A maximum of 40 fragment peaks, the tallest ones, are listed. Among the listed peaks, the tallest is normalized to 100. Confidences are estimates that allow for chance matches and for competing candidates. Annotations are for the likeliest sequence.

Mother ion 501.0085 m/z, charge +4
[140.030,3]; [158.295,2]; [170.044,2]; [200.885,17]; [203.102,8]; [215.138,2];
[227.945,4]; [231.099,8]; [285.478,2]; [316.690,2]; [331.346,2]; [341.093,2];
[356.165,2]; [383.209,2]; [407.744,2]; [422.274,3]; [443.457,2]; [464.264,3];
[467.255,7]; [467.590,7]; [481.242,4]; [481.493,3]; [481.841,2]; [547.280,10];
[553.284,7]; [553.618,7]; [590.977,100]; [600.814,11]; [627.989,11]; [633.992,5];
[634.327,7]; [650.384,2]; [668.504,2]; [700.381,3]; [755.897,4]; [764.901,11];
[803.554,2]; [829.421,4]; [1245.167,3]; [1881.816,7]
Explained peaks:
y3 +FKK 422.27
y5 +EV 650.38
y6++ +D 383.21
y11++ 600.81
y13++ +AK 700.38
y13+++ 467.26
y14++ +E 764.90
y15++ +E 829.42
y15+++ 553.28
y16+++ +I 590.98
y17+++ +E 633.99
b2 +TE 231.10
y5-H2O++ 316.69
y14-H2O++ 755.90
a2 203.10
y13+++ iso1 467.59
y15+++ iso1 553.62
y17+++ iso1 634.33
Putative peptide: TEIEEAKPN(-nh3)GALDEVFKK
P(correct): 0.70
Also possible: something else 0.30

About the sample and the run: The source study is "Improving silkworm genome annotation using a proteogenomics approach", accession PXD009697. The analysed material came from Bombyx mori. Peptides were produced with trypsin as the protease. Instrument used: LTQ Orbitrap.